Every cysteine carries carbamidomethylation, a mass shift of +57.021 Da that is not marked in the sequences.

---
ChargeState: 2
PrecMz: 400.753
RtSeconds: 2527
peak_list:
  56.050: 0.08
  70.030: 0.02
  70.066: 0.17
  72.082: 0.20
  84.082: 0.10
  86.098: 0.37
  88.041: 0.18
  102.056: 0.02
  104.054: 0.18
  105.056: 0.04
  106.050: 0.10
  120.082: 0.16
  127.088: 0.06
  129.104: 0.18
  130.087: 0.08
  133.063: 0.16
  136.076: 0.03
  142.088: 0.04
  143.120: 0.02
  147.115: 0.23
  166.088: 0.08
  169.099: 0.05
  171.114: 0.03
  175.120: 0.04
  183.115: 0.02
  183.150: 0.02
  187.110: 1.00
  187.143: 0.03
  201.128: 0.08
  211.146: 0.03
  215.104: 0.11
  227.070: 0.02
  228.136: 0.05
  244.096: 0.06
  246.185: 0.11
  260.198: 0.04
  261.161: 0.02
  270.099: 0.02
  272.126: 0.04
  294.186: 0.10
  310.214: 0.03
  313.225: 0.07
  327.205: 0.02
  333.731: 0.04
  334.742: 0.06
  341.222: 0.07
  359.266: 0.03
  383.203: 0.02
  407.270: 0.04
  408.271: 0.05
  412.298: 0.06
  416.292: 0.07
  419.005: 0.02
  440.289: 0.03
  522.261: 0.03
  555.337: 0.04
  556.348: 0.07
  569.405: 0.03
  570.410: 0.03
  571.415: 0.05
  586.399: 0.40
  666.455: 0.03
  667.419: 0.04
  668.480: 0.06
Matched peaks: 72.082: imm V | 84.082: imm K-NH3 | 86.098: imm L/I | 88.041: a1 | 129.104: y1-H2O | 130.087: y1-NH3 | 143.120: int GL-CO | 147.115: y1 | 171.114: int GL | 187.110: a2 | 215.104: b2 | 228.136: int GLG | 246.185: y2 | 272.126: b3 | 327.205: int VGLG | 341.222: int GLGL | 359.266: y3 | 416.292: y4 | 586.399: y6
Peptide matches:
1. DVGLGLVK [high]
Theoretical neutral mass: 799.4804 Da; Explained intensity: 57%; Cleavages seen: 6 of 7; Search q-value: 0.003; Protein: Staphylococcal nuclease domain-containing protein 1 (SND1, Q7KZF4); Residues: 850-857; Protein's organism: Homo sapiens; Order not shown by the fragments: D1-V2

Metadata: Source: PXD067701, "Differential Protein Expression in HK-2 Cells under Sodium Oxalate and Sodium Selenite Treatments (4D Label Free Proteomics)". Source organism: Homo sapiens. Conditions of this sample: strain: HK-2; material: cells; treatment: sodium oxalate. Digested with trypsin. The measurements used Q Exactive as the mass spectrometer and HCD for fragmentation.